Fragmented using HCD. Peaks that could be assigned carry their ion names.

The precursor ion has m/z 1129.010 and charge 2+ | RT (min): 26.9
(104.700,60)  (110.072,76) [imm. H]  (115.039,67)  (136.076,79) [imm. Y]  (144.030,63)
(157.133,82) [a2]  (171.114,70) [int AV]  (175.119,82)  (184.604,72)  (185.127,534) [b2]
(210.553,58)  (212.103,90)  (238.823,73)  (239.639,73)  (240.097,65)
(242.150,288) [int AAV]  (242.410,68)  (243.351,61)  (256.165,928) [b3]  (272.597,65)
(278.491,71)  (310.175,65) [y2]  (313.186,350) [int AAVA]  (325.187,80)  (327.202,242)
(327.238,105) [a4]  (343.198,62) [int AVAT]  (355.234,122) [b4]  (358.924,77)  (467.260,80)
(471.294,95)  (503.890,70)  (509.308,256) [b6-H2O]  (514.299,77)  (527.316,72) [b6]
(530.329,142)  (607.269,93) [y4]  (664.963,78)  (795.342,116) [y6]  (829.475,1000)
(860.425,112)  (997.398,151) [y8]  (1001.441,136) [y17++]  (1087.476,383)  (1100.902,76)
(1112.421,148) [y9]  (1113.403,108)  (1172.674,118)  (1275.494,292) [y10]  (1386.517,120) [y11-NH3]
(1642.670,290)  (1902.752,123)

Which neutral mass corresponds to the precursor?
The m/z less the proton mass (1.00728), all multiplied by 2, is 2256.005 Da.

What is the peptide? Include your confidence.
- IAAVATAQQQYDSDTSC(cam)HYK - 0.99

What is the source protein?
Probable E3 ubiquitin-protein ligase HECTD4 (HECTD4, Q9Y4D8), residues 2192 to 2211.